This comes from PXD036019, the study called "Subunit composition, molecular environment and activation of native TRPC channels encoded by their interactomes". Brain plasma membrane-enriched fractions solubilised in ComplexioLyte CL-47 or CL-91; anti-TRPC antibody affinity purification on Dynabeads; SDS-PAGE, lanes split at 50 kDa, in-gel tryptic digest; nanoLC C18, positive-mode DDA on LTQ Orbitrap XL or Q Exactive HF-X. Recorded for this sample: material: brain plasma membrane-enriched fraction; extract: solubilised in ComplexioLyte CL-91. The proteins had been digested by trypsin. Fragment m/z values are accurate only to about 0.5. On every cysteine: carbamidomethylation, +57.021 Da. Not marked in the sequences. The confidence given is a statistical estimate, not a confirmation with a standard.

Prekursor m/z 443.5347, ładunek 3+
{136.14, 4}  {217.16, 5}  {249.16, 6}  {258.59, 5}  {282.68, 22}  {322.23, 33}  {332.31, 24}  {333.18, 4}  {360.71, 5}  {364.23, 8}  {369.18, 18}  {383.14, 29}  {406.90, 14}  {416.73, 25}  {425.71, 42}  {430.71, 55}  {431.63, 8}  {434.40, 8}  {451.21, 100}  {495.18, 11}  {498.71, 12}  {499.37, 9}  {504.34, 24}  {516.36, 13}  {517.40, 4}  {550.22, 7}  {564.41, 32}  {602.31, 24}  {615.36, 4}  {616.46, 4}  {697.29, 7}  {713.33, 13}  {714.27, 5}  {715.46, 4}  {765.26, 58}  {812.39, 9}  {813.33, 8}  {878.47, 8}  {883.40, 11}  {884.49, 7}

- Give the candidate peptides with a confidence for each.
  DHSFDYLEFR [high]

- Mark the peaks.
  136.14  imm Y
282.68  y4++
322.23  y2
364.23  y5++
383.14  b6++
430.71  b7-H2O++
451.21  y3
495.18  y7++ or b8-H2O++
504.34  b8++
564.41  y4
602.31  b5
765.26  b6
878.47  b7